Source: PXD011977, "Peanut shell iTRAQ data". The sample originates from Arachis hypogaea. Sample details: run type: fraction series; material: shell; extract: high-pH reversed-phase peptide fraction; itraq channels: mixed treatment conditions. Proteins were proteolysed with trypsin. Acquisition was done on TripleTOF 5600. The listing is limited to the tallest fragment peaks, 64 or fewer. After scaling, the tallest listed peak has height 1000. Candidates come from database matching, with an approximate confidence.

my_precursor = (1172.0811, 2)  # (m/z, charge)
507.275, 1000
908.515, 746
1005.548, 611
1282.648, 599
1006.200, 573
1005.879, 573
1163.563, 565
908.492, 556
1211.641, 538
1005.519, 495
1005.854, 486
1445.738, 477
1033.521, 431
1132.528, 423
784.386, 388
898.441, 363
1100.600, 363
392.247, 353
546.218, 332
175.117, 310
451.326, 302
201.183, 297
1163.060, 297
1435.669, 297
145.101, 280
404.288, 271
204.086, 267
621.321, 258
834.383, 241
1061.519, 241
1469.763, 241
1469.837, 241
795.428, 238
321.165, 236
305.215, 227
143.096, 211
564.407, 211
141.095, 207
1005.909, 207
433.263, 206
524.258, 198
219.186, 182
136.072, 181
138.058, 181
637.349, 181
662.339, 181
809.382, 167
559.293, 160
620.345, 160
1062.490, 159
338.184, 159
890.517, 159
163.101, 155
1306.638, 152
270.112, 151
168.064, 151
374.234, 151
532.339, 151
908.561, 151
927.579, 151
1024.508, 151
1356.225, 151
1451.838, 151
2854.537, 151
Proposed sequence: (itraq8)-SDGGYNYASTDLSALWYR (confidence 99%)
Molecular formula: C98[13C]7H151N26[15N]O34
Mass error: +15.1 ppm
Explained intensity: 37%
Backbone bonds with an ion: 13 of 17
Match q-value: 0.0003
Source protein: arginine--tRNA ligase (Ahy_B07g087421, A0A444YC37)
Precursor neutral mass: 2342.148 Da
Residues whose order the peaks leave open: S9-D11, S13-A14
Peak annotations:
507.275: b2
1282.648: y11
1163.563: prec-NH3++
908.492: y7
1005.519: y8-H2O
1445.738: y12
1132.528: b8
784.386: b5
898.441: b6
392.247: b1
175.117: y1
1163.060: prec-H2O++
621.321: b4
795.428: y6
305.215: whole tag
524.258: y3
637.349: y4
338.184: y2